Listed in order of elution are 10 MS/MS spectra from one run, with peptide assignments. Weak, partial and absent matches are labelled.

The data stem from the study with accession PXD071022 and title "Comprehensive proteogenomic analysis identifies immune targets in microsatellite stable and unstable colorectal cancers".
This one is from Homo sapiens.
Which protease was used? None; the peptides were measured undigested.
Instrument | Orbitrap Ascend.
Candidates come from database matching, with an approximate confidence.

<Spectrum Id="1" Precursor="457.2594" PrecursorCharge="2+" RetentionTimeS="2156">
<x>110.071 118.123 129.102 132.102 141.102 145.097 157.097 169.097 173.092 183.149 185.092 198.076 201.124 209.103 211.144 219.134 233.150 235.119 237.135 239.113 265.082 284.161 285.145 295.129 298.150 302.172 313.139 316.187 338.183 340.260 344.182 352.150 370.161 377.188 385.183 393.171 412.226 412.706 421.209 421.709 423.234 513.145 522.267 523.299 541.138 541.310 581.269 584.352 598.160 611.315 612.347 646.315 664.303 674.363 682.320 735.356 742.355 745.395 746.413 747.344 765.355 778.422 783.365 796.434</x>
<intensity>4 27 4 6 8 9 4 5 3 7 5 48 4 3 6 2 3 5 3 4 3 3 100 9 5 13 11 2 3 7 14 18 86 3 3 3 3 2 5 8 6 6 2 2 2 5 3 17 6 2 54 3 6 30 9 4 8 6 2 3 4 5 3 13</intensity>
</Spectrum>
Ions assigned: no assignments
Peptide: no confident match

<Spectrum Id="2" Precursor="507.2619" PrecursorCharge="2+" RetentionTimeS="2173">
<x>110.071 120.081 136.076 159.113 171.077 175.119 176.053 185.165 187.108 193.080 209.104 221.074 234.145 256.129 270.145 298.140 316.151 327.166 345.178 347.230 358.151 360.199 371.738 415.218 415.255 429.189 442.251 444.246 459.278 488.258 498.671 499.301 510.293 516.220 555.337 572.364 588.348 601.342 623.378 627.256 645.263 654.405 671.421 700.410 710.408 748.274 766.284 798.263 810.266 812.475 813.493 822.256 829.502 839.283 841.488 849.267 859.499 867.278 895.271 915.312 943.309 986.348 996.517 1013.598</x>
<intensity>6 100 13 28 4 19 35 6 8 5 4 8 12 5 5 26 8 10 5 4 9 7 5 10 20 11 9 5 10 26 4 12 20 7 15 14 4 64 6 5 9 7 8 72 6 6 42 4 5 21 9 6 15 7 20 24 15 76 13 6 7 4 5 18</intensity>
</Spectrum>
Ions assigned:
136.076  imm(Y)
171.077  b2-H2O
347.230  y3
510.293  y4
623.378  y5
710.408  y6
Peptide: STDSLYKLS, probability 0.75; or ESSSIYISK, probability 0.05; or something else, probability 0.20

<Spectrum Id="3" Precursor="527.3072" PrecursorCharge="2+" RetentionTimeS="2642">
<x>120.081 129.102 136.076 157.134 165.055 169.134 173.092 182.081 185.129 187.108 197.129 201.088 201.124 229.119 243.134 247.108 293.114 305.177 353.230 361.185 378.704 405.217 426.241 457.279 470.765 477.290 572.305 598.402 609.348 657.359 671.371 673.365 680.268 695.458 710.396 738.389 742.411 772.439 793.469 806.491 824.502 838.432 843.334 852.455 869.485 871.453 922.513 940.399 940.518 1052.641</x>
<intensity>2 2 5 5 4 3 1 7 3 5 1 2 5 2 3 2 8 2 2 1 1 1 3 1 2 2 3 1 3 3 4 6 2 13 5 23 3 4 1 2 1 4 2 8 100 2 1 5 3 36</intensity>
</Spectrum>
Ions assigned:
157.134  a2
169.134  internal PV-CO
185.129  b2
197.129  internal PV
243.134  y2-H2O
353.230  internal PVR
426.241  y7-H2O 2+
470.765  y8 2+
609.348  internal PVRQQ
673.365  y5
738.389  internal PVRQQE
772.439  y6
793.469  b7
852.455  y7-NH3
869.485  y7
922.513  b8
940.518  y8
Peptide: LAPVRQQEL, probability 0.98
Mods: none | Formula: C46H80N14O14 | Intensity explained: 55% | Species: Homo sapiens

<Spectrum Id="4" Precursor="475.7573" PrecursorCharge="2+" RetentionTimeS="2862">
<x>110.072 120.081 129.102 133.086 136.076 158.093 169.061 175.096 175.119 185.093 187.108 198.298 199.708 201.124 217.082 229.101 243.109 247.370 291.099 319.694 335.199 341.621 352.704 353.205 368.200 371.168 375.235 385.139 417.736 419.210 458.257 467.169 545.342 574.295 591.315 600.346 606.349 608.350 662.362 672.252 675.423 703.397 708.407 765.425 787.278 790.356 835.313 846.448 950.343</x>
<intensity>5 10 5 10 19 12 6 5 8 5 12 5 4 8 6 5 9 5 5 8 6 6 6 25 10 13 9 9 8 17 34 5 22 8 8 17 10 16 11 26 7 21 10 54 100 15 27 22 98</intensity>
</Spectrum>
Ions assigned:
136.076  imm(Y)
158.093  a2
169.061  b2-NH3
175.119  y1
243.109  b3
375.235  y3
545.342  y5
708.407  y6
765.425  y7
Peptide: NAGYAVSLR, probability 0.95
Mods: none | Formula: C41H67N13O13 | Intensity explained: 19% | Species: Homo sapiens

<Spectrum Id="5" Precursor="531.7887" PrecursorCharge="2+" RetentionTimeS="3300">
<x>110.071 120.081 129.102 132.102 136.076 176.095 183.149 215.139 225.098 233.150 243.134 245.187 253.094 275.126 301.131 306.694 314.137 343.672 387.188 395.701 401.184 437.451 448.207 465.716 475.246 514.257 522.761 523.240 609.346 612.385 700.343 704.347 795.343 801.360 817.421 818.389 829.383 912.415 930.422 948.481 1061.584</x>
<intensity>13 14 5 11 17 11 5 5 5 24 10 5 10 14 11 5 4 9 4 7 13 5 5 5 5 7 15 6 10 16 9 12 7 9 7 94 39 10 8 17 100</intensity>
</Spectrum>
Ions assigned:
110.071  imm(H)
132.102  y1
245.187  y2
275.126  b2
343.672  b6-H2O 2+
401.184  b7-NH3 2+
475.246  b4
704.347  b6
801.360  b7-NH3
818.389  b7
Peptide: HHSLTQNLL, probability 0.90
Mods: none | Formula: C46H75N15O14 | Intensity explained: 32% | Species: Homo sapiens

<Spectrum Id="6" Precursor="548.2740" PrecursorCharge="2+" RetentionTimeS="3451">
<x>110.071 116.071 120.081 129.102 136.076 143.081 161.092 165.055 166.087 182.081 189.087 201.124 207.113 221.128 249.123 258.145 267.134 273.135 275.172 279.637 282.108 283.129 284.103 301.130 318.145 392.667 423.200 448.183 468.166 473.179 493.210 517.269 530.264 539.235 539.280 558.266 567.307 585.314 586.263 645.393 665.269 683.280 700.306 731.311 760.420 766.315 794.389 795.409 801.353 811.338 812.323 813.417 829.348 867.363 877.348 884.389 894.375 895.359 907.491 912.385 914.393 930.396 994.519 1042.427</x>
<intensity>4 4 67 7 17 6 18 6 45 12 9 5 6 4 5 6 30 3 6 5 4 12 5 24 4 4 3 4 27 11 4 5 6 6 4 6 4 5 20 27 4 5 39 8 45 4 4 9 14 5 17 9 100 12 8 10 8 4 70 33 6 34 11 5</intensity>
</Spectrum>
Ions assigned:
136.076  imm(Y)
182.081  y1
201.124  a2
283.129  y2
493.210  y4-H2O
567.307  b5-H2O
585.314  b5
795.409  b7-H2O
813.417  b7
Peptide: EVKVEPMTY, probability 0.55; or something else, probability 0.45
Probable co-eluting peptide: YHGDLNETF (2+, m/z 548.24): y1 166.087, y2 267.134, b2 301.130, b4 473.179, b5 586.263, b6 700.306, b7 829.348, b8 930.396

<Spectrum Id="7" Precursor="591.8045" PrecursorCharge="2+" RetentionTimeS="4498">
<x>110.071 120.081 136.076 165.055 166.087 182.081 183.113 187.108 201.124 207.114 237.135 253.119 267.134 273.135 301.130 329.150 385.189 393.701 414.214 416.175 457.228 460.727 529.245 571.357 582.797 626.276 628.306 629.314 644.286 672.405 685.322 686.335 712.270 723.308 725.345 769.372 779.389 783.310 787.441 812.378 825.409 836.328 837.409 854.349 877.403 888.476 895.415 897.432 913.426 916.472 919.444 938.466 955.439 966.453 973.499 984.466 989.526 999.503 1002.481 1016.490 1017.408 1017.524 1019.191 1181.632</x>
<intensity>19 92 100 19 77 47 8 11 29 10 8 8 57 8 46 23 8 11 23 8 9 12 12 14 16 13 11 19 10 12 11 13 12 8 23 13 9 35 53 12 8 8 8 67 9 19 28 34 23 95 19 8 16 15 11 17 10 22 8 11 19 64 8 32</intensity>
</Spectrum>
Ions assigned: no assignments
Peptide: no peptide assigned

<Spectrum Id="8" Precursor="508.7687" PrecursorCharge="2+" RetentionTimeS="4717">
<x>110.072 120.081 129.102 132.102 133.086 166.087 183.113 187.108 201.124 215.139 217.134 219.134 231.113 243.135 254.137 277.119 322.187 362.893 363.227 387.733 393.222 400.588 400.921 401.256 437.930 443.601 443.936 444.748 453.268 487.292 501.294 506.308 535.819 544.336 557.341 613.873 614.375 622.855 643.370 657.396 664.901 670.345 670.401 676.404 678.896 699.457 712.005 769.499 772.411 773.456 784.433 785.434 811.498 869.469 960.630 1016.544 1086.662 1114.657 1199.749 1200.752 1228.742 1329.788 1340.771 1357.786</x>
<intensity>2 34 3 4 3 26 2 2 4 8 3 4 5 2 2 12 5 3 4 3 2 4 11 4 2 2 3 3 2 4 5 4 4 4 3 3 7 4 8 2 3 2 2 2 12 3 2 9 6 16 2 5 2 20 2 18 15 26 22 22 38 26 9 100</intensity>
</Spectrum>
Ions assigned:
110.072  imm(H)
120.081  imm(F)
166.087  y1
217.134  a2
322.187  y2
393.222  y3
506.308  y4
643.370  y5
772.411  y6
869.469  y7
Peptide: FPEHLARF, probability 0.99
Mods: none | Formula: C49H69N13O11 | Intensity explained: 19% | Species: Homo sapiens

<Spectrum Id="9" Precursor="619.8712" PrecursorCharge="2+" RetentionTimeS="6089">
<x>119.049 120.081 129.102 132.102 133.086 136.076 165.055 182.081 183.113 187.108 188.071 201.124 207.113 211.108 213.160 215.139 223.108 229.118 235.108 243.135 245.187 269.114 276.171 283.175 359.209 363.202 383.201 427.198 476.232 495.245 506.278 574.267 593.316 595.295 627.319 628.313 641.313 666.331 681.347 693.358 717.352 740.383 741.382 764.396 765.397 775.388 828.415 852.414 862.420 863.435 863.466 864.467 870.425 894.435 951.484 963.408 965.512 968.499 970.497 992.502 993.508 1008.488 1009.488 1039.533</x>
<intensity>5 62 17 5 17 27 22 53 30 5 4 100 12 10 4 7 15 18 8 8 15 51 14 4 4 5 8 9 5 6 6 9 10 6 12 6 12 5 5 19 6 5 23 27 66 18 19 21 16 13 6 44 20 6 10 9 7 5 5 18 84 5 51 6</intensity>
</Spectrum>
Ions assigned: no assignments
Peptide: no confident match

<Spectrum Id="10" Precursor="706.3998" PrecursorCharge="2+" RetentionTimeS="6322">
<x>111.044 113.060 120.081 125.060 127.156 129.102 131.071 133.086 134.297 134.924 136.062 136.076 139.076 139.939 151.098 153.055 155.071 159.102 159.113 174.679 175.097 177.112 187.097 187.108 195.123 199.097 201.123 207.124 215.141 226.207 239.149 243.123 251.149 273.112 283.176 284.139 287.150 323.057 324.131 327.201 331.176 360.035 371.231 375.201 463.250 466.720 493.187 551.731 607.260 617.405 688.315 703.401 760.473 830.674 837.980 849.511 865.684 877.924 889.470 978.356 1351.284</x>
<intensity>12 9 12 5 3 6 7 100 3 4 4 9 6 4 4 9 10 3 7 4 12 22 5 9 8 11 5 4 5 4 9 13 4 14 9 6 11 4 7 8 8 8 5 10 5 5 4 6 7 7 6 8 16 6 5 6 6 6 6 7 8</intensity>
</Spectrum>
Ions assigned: no assignments
Peptide: unassigned